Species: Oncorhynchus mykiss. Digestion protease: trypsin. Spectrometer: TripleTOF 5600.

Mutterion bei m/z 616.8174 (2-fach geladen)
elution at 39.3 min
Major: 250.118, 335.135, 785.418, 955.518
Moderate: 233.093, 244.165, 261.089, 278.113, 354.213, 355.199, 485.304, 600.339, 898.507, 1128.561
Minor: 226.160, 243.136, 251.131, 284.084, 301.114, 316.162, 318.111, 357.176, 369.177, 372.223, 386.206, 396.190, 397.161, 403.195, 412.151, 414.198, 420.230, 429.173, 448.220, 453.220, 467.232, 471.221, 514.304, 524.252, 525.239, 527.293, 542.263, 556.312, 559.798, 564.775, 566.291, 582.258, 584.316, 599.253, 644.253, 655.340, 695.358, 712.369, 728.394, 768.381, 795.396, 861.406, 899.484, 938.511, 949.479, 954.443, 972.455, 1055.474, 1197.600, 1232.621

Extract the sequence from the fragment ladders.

The precursor ion at m/z 616.8174 carries charge 2+, so its neutral mass is 1231.620 Da.

y ladder, read from the C-terminal end, beginning with water plus a proton (19.018):
y2 244.165: +225.147 = possibly K + P (order not shown)
y3 372.223: +128.058 = Q
y4 485.304: +113.081 = L/I
y5 600.339: +115.035 = D
y6 728.394: +128.055 = Q
y7 785.418: +57.024 = G
y8 898.507: +113.089 = L/I
y9 955.518: +57.011 = G
The whole peptide (MH+) lies 277.11 above the last y ion, matching possibly N + Y (order not shown)

b series, N-terminal residue first, counted from a proton (1.007):
b2 278.113: +277.106 = possibly N + Y (order not shown)
b3 335.135: +57.022 = G
b4 448.220: +113.085 = L/I
b? 861.406: +413.186 = residues not identified by this step
Final b -> MH+ less water: 353.21 = residues not identified by this step

These singly charged ions give only part of the sequence: [277.106 Da]GLGQDLQ[225.147 Da]. Each L may be isoleucine.

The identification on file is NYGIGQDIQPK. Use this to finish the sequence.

277.106 Da is NY, whose residues add up to 277.106.
225.147 Da is PK, whose residues add up to 225.148.
Its calculated mass is 1231.620 Da, and the precursor gives 1231.620.

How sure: very strong
Fragment assignments: 955.518 (y9) | 785.418 (y7) | 250.118 (a2) | 335.135 (b3) | 278.113 (b2) | 244.165 (y2) | 898.507 (y8) | 261.089 (b2-NH3) | 355.199 (y3-NH3) | 600.339 (y5) | 485.304 (y4) | 354.213 (y3-H2O) | 414.198 (internal IGQD) | 372.223 (y3) | 728.394 (y6) | 301.114 (internal GQD) | 1232.621 (precursor) | 318.111 (b3-NH3) | 768.381 (y7-NH3) | 448.220 (b4) | 861.406 (b8) | 357.176 (internal QDI) | 972.455 (b9-NH3) | 938.511 (y9-NH3) | 559.798 (y10^2+)